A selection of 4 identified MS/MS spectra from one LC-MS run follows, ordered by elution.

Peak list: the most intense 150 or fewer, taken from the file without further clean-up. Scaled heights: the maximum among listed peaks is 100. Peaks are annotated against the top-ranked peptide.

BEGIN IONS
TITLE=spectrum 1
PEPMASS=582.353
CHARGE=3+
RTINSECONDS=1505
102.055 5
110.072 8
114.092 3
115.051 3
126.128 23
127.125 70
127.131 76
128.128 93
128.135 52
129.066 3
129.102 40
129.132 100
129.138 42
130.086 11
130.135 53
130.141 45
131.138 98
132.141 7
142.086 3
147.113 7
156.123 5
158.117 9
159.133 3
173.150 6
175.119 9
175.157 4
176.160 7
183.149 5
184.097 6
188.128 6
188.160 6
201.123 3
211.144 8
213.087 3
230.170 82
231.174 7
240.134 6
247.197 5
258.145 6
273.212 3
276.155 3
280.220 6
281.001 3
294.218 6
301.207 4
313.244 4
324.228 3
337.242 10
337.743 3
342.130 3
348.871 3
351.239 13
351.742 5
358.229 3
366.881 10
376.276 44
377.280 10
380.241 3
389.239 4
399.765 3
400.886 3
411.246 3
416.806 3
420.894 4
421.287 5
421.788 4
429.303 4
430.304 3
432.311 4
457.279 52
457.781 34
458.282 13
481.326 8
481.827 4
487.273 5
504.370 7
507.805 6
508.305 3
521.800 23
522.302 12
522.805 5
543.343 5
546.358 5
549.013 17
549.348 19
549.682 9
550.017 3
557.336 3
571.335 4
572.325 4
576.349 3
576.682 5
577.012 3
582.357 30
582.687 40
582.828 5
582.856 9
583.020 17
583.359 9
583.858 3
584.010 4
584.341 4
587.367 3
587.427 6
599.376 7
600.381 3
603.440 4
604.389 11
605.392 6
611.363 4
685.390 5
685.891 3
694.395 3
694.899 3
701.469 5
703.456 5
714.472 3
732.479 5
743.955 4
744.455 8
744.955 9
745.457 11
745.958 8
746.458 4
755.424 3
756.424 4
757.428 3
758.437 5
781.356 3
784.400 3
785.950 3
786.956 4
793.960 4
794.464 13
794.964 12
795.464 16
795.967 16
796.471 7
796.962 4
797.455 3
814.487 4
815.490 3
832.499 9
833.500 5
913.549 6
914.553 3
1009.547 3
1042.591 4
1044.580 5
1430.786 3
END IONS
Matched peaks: 129.132 [reporter ion], 131.138 [reporter ion], 128.128 [reporter ion], 230.170 [intact tag], 127.131 [reporter ion], 127.125 [reporter ion], 130.135 [reporter ion], 128.135 [reporter ion], 457.279 [b4++], 130.141 [reporter ion], 376.276 [y1], 129.138 [reporter ion], 457.781 [b4++ M+1], 521.800 [b5++], 126.128 [reporter ion], 458.282 [b4++ M+2], 351.239 [b2++], 522.302 [b5++ M+1], 604.389 [y2], 377.280 [y1 M+1], 832.499 [y4], 231.174 [intact tag M+1], 132.141 [reporter ion M+1], 294.218 [b1++], 587.427 [b1], 913.549 [b4], 605.392 [y2 M+1], 1044.580 [y6], 833.500 [y4 M+1], 102.055 [E immonium], 685.390 [b7++], 351.742 [b2++ M+1], 576.682 [prec-NH3+++], 522.805 [b5++ M+2], 703.456 [y3], 701.469 [b2], 814.487 [y4-H2O], 1042.591 [b5], 571.335 [b6++], 914.553 [b4 M+1], 399.765 [b3++], 576.349 [prec-H2O+++], 577.012 [prec-NH3+++ M+1], 685.891 [b7++ M+1], 815.490 [y4-H2O M+1], 342.130 [internal PDE]
Top candidate: [+229.1629]-K[+229.1629]NPDEVK[+100.0160]K[+229.1629] 90%
Cleavages seen: 7 of 7
Protein: Parvalbumin alpha (Pvalb, P32848)

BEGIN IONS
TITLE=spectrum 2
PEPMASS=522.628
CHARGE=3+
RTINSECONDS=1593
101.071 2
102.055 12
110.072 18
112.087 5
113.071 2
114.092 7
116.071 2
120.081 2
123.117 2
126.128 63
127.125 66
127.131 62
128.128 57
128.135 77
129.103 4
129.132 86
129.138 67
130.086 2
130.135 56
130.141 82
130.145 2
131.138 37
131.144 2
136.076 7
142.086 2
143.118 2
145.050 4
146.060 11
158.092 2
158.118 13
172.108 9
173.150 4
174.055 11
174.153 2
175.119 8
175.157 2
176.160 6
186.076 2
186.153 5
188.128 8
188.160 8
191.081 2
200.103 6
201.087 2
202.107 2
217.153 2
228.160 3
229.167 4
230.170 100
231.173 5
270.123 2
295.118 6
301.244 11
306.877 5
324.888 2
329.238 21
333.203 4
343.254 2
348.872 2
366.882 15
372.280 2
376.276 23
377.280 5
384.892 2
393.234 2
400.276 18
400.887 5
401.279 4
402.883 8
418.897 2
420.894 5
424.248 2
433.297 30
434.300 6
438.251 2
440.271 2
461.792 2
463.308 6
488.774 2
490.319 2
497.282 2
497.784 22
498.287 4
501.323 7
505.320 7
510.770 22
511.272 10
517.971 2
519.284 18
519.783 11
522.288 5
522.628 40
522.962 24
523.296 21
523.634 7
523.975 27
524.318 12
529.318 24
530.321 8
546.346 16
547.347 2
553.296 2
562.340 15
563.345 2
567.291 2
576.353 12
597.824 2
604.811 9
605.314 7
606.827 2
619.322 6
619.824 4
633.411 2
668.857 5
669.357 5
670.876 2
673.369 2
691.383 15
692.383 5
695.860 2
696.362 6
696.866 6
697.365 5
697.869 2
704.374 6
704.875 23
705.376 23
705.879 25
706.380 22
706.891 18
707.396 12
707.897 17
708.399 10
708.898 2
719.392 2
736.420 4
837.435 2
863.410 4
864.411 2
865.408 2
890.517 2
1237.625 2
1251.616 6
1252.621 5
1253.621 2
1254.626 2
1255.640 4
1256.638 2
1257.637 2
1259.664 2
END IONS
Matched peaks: 230.170 [intact tag], 129.132 [reporter ion], 130.141 [reporter ion], 128.135 [reporter ion], 129.138 [reporter ion], 127.125 [reporter ion], 126.128 [reporter ion], 127.131 [reporter ion], 128.128 [reporter ion], 130.135 [reporter ion], 522.628 [prec+++], 131.138 [reporter ion], 433.297 [y2], 522.962 [prec+++ M+1], 529.318 [b3], 376.276 [y1], 510.770 [y6-NH3++], 523.296 [prec+++ M+2], 329.238 [b1], 400.276 [b2], 519.284 [y6++], 562.340 [y3], 691.383 [y4], 102.055 [E immonium], 301.244 [a1], 519.783 [y6++ M+1], 511.272 [y6-NH3++ M+1], 530.321 [b3 M+1], 523.634 [prec+++ M+3], 501.323 [a3], 434.300 [y2 M+1], 619.322 [y8++], 231.173 [intact tag M+1], 692.383 [y4 M+1], 112.087 [R-NH3 immonium], 377.280 [y1 M+1], 619.824 [y8++ M+1], 401.279 [b2 M+1], 673.369 [y4-H2O], 131.144 [reporter ion], 438.251 [b5++], 424.248 [y5++], 719.392 [b4], 563.345 [y3 M+1], 217.153 [y2++], 130.145 [reporter ion], 567.291 [b7++], 372.280 [a2]
Top candidate: [+229.1629]-VAEW[+3.9949]REEGK[+229.1629] 90%
Cleavages seen: 8 of 8
Protein: RuvB-like 2 (Ruvbl2, Q9WTM5)

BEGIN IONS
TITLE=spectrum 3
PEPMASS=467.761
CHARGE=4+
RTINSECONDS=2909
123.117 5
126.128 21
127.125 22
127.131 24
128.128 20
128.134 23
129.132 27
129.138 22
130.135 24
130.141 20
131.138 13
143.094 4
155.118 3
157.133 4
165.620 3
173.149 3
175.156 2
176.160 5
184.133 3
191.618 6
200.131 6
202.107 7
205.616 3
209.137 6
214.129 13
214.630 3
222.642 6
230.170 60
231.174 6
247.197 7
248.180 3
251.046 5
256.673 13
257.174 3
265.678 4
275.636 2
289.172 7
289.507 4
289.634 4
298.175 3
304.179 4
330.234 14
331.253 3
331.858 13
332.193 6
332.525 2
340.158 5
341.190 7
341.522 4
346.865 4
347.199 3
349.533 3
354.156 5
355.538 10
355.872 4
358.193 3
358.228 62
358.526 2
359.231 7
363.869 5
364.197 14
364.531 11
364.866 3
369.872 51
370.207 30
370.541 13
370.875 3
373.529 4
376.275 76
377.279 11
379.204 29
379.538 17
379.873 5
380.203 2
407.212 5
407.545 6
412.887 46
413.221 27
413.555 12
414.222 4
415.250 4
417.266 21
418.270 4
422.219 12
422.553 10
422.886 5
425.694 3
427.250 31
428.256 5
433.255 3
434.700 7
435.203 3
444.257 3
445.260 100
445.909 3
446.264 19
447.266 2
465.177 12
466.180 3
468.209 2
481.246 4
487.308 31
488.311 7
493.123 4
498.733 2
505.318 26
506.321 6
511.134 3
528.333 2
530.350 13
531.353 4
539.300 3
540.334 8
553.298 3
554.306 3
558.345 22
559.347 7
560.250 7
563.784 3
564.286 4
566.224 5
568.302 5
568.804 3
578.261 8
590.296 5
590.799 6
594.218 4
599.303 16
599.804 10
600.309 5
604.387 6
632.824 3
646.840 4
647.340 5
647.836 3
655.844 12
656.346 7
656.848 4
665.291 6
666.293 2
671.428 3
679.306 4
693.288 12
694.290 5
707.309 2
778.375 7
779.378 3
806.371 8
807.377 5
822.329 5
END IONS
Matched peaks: 445.260 [b2], 376.275 [y1], 358.228 [b1], 230.170 [intact tag], 487.308 [y2-H2O], 427.250 [b2-H2O], 129.132 [reporter ion], 505.318 [y2], 127.131 [reporter ion], 130.135 [reporter ion], 128.134 [reporter ion], 558.345 [b3], 127.125 [reporter ion], 129.138 [reporter ion], 126.128 [reporter ion], 417.266 [a2], 128.128 [reporter ion], 130.141 [reporter ion], 446.264 [b2 M+1], 599.303 [y8++], 330.234 [a1], 530.350 [a3], 131.138 [reporter ion], 655.844 [y9++], 377.279 [y1 M+1], 599.804 [y8++ M+1], 540.334 [b3-H2O], 656.346 [y9++ M+1], 359.231 [b1 M+1], 488.311 [y2-H2O M+1], 434.700 [y5-NH3++], 559.347 [b3 M+1], 604.387 [y3], 231.174 [intact tag M+1], 590.799 [y8-H2O++ M+1], 506.321 [y2 M+1], 647.340 [y9-H2O++ M+1], 590.296 [y8-H2O++], 428.256 [b2-H2O M+1], 600.309 [y8++ M+2], 418.270 [a2 M+1], 531.353 [a3 M+1], 564.286 [y7++ M+1], 646.840 [y9-H2O++], 656.848 [y9++ M+2], 671.428 [b4], 563.784 [y7++], 647.836 [y9-H2O++ M+2], 435.203 [y5-NH3++ M+1], 447.266 [b2 M+2], 498.733 [y6-NH3++]
Top candidate: [+229.1629]-QSILAIQNEVEK[+229.1629] + a calcium ion in place of two protons (+37.947 Da) (site open) 90%
Protein: Alpha-actinin-2 (Actn2, Q9JI91)

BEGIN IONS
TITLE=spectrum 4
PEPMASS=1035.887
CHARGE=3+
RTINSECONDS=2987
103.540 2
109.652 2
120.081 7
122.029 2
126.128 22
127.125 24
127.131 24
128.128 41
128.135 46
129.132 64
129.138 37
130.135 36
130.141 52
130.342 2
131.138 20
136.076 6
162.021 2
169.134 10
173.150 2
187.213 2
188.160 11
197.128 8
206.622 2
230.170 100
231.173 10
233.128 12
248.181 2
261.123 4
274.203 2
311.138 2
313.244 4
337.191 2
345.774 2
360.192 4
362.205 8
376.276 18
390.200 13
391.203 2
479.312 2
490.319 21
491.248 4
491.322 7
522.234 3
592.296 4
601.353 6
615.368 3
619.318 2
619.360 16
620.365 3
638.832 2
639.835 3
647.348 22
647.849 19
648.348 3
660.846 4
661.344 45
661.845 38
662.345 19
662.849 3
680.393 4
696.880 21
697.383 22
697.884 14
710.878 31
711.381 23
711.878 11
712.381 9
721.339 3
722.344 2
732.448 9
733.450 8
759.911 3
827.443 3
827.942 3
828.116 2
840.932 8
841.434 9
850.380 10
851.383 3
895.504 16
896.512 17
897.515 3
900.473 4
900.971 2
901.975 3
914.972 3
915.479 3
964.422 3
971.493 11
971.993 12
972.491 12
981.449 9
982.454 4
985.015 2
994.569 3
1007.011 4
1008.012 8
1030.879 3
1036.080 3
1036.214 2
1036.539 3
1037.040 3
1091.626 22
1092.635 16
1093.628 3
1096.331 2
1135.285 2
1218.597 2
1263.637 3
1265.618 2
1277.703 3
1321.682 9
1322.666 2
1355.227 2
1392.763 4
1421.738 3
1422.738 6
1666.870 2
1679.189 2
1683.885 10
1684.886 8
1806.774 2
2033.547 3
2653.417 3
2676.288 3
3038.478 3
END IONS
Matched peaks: 230.170 [intact tag], 129.132 [reporter ion], 130.141 [reporter ion], 128.135 [reporter ion], 661.344 [b7++], 128.128 [reporter ion], 661.845 [b7++ M+1], 129.138 [reporter ion], 130.135 [reporter ion], 710.878 [b8++], 127.125 [reporter ion], 127.131 [reporter ion], 711.381 [b8++ M+1], 1091.626 [y7], 126.128 [reporter ion], 490.319 [y2], 131.138 [reporter ion], 662.345 [b7++ M+2], 376.276 [y1], 896.512 [y5 M+1], 619.360 [y3], 1092.635 [y7 M+1], 895.504 [y5], 390.200 [b1], 971.993 [b12++ M+1], 233.128 [internal PY-CO], 972.491 [b12++ M+2], 971.493 [b12++], 711.878 [b8++ M+2], 169.134 [internal VP-CO], 1683.885 [y12], 850.380 [b5], 231.173 [intact tag M+1], 732.448 [y4], 841.434 [b10++ M+1], 712.381 [b8++ M+3], 1321.682 [b7], 840.932 [b10++], 197.128 [internal VP], 733.450 [y4 M+1], 362.205 [a1], 1684.886 [y12 M+1], 491.322 [y2 M+1], 120.081 [F immonium], 136.076 [Y immonium], 601.353 [y3-H2O], 360.192 [internal VPY], 1007.011 [b13++], 592.296 [b3], 261.123 [internal PY], 491.248 [b2], 994.569 [y6], 721.339 [b4], 964.422 [b6], 897.515 [y5 M+2], 1093.628 [y7 M+2], 662.849 [b7++ M+3], 620.365 [y3 M+1], 851.383 [b5 M+1], 522.234 [internal PYFN], 1666.870 [y12-NH3], 722.344 [b4 M+1], 391.203 [b1 M+1], 311.138 [internal YF]
Top candidate: [+229.1629]-C[+57.0215]TTEENK[+229.1629]VPYFNAPVYLENK[+229.1629] at M+2 99%
Cleavages seen: 17 of 19
Protein: H/ACA ribonucleoprotein complex subunit 1 (Gar1, Q9CY66)

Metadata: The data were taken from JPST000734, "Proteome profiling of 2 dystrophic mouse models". Sampled organism(s): Mus musculus. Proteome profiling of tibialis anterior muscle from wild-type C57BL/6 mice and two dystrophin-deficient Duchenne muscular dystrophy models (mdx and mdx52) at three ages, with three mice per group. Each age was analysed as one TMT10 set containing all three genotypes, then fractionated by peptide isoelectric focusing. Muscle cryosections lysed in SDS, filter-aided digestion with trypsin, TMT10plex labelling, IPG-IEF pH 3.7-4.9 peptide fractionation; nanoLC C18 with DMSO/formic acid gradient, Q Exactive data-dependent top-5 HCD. Experimental condition: strain: C57BL/6 background; material: tibialis anterior muscle; health: mixed: healthy and Duchenne muscular dystrophy models; multiplexed genotypes: wild type, mdx, mdx52 (3 mice each); fraction: IEF fraction 67. Enzymatic digestion was performed using trypsin. Mass spectrometer Q Exactive, fragmentation HCD.